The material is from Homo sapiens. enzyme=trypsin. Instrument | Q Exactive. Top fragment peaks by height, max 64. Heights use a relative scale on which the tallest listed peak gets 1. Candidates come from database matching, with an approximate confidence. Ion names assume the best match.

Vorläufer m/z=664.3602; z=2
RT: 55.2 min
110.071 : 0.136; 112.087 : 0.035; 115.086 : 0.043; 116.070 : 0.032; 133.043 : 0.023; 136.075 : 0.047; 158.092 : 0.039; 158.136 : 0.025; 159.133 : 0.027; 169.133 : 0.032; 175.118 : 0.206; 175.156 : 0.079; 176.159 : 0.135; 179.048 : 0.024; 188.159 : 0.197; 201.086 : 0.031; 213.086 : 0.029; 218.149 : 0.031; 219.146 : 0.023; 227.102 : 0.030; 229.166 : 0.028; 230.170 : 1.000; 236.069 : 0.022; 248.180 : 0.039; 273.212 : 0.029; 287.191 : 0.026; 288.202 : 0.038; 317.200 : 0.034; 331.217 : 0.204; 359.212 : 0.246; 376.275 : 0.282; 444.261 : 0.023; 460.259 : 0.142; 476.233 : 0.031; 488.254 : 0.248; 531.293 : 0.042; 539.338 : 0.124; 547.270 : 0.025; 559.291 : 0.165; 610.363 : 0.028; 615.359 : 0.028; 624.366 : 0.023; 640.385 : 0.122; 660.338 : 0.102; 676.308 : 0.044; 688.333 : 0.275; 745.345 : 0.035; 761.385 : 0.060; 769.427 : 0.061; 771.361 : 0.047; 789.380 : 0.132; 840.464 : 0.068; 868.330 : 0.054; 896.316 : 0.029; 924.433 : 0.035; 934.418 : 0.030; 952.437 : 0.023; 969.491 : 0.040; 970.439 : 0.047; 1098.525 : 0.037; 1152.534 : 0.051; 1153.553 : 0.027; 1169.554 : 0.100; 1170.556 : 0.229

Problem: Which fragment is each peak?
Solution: 376.275: y1 +K[+229.1629], 539.338: y2 +Y, 640.385: y3 +T, 769.427: y4 +E, 840.464: y5 +A, 359.212: b1 +[+229.1629]-E, 488.254: b2 +E, 559.291: b3 +A, 688.333: b4 +E, 789.380: b5 +T, 952.437: b6 +Y, 331.217: a1, 460.259: a2, 531.293: a3, 660.338: a4, 761.385: a5, 201.086: EA internal, 136.075: imm(Y), 230.170: intact tag

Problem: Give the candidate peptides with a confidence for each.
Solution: [+229.1629]-EEAETYK[+229.1629]
Probability correct: 99%

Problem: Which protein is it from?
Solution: von Willebrand factor A domain-containing protein 8 (VWA8, A3KMH1), residues 1223 to 1229.